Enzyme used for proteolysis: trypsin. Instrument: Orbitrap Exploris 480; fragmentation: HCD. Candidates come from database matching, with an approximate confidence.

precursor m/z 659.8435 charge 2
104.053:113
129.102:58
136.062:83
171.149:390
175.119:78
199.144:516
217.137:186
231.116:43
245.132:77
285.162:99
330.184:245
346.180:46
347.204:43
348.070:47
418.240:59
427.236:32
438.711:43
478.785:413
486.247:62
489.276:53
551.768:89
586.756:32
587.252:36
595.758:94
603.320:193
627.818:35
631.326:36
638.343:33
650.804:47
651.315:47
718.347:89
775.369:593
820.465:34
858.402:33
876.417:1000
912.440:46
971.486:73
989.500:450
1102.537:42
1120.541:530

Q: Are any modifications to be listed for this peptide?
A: The answer is no.

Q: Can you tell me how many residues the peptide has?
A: 13 amino acid residues.

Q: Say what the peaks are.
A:
175.119 → y1 +R
347.204 → y3 +TA
418.240 → y4 +A
489.276 → y5 +A
603.320 → y6 +N
718.347 → y7 +D
775.369 → y8 +G
876.417 → y9 +T
438.711 → y9 2+
989.500 → y10 +L
1120.541 → y11 +M
199.144 → b2 +VV
330.184 → b3 +M
858.402 → y9-H2O
971.486 → y10-H2O
486.247 → y10-H2O 2+
1102.537 → y11-H2O
551.768 → y11-H2O 2+
171.149 → a2
217.137 → ML-CO internal
231.116 → VM internal
245.132 → ML internal
346.180 → MLT internal
104.053 → immonium M

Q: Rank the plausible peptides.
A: VVMLTGDNAATAR (99%)

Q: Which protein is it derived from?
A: Heavy metal translocating P-type ATPase (Amuc_0876, B2UQH4), residues 580 to 592.